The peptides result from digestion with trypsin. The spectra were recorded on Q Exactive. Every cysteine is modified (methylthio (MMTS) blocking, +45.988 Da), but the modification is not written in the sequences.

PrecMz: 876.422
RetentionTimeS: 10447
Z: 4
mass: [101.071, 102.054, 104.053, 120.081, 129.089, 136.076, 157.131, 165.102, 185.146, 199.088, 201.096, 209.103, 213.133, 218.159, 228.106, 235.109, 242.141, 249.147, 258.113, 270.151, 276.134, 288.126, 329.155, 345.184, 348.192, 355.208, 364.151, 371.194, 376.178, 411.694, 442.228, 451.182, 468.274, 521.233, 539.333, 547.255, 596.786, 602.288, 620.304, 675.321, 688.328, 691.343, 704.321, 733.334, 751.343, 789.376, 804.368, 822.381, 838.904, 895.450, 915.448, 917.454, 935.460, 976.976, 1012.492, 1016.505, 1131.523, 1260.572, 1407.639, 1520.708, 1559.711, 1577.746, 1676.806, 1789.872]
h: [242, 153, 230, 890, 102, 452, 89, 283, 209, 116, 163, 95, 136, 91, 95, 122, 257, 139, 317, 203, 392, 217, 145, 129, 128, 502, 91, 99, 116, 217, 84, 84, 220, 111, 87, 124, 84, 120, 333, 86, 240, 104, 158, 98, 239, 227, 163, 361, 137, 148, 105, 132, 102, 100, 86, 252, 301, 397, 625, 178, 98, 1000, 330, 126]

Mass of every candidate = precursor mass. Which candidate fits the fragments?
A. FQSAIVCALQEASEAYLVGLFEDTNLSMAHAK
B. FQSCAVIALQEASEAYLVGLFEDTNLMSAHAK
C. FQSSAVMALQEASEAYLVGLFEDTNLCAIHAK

Result: C, FQSSAVMALQEASEAYLVGLFEDTNLCAIHAK. b and y ions matched in the spectrum: 2 for A, 2 for B and 24 for C.

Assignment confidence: confident, 99%
Identified fragments:
- y3 +HAK, 355.208
- y5 +AI, 539.333
- y6 +C, 688.328
- y8 +NL, 915.448
- y9 +T, 1016.505
- y10 +D, 1131.523
- y11 +E, 1260.572
- y12 +F, 1407.639
- y12++, 704.321
- y13 +L, 1520.708
- y14 +G, 1577.746
- y14++, 789.376
- y15 +V, 1676.806
- y15++, 838.904
- y16 +L, 1789.872
- y16++, 895.450
- y17++ +Y, 976.976
- y18++ +A, 1012.492
- b2 +FQ, 276.134
- b5 +SSA, 521.233
- b6 +V, 620.304
- b7 +M, 751.343
- b8 +A, 822.381
- b9 +L, 935.460
- y14-H2O, 1559.711
- b6-H2O, 602.288
- b7-H2O, 733.334
- b8-H2O, 804.368
- b9-H2O, 917.454
- HA internal, 209.103
- AY internal, 235.109
- AYL internal, 348.192
- EAY internal, 364.151
- LQE internal, 371.194
- ALQE internal, 442.228
- SEAY internal, 451.182
- immonium Q, 101.071
- immonium E, 102.054
- immonium M, 104.053
- immonium F, 120.081
- immonium Y, 136.076